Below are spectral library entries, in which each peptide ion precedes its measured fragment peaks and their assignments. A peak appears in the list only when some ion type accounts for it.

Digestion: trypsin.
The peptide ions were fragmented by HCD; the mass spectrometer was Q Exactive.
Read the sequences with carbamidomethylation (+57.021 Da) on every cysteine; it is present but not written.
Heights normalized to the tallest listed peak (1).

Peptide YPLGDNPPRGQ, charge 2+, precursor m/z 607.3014
84.045/0.14[imm(Q-NH3)]  86.097/0.85[imm(L/I)]
101.071/0.13[imm(Q)]  136.076/0.98[imm(Y)]
183.149/0.51[internal-PL-CO]  211.143/0.23[internal-PL]
233.128/0.54[a2]  261.122/0.55[b2]
268.164/0.11[internal-PLG]  277.655/0.10[y5²⁺]
374.205/0.12[b3]  383.193/0.25[internal-PLGD]
457.250/0.27[y4]  497.234/0.05[b9-NH3²⁺]
525.769/0.56[y10²⁺]  528.245/0.05[b5-H2O]
546.251/0.10[b5]  554.304/1.00[y5]
598.790/0.05[parent-NH3²⁺]  651.320/0.05[y6-NH3]
660.297/0.06[b6]  668.348/0.65[y6]
840.396/0.86[y8]  953.476/0.55[y9]
1050.534/0.05[y10]
Estimated confidence: 99%